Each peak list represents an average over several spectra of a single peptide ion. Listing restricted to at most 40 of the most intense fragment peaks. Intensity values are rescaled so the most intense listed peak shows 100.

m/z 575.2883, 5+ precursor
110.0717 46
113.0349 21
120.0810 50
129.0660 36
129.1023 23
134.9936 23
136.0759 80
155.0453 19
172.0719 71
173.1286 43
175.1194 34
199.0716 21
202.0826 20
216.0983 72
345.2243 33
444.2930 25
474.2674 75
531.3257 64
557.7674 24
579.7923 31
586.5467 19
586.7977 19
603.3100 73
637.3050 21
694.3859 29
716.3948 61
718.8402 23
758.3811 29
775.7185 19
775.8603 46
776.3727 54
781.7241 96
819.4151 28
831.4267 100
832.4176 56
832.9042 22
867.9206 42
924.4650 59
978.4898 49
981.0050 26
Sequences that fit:
- TNNSIASSHILALNYDHW(kyn)HYSVVAR, probability 99%
Modifications: oxidation to kynurenine on W18 | Chemical formula: C127H190N38O39 | Calculated monoisotopic mass: 2871.4052 Da | Share of listed intensity explained: 50% | Backbone bonds with an ion: 15 of 24 | Protein's organism: Escherichia coli
Fragment assignments:
| m/z | ion |
|---|---|
| 110.0717 | imm. H |
| 136.0759 | imm. Y |
| 175.1194 | y1 |
| 199.0716 | b2-NH3 |
| 202.0826 | internal-NS |
| 216.0983 | b2 |
| 345.2243 | y3 |
| 444.2930 | y4 |
| 531.3257 | y5 |
| 579.7923 | y9^2 |
| 637.3050 | y10^2 |
| 694.3859 | y6 |
| 718.8402 | y11^2 |
| 775.8603 | y12^2 |
| 776.3727 | y12^2 M+1 |
| 781.7241 | y20^3 |
| 819.4151 | y21^3 |
| 867.9206 | y14^2 |
| 924.4650 | y15^2 |
| 981.0050 | y16^2 |

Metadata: Biological source: Escherichia coli. How were the ions fragmented? By HCD.